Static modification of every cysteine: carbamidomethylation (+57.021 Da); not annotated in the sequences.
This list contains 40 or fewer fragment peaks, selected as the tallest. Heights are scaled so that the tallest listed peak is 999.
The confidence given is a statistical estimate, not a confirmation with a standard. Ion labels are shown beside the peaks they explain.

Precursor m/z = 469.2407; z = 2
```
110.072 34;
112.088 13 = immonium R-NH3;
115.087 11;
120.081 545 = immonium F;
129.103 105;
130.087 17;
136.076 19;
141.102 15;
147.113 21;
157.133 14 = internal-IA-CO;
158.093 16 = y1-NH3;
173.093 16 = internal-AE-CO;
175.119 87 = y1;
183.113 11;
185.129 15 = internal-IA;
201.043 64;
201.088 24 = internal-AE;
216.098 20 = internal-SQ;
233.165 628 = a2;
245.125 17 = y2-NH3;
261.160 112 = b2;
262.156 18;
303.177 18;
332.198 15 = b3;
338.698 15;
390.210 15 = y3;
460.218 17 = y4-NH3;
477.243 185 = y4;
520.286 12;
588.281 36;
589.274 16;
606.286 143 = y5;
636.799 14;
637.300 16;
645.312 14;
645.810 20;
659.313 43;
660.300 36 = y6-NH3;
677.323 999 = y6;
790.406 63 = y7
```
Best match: FIAESQSR
Probability correct: 0.99
Modified residues: none
Calculated mass: 936.4665 Da
Precursor error: +0.4 ppm
Explained intensity: 85%
Organism: Tenebrio molitor

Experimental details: The sample is from Tenebrio molitor. Sample details: material: ovary; time: 1 days post-eclosion. Proteins were cut into peptides with trypsin. The instrument in this experiment was Q Exactive HF; ions were fragmented by HCD.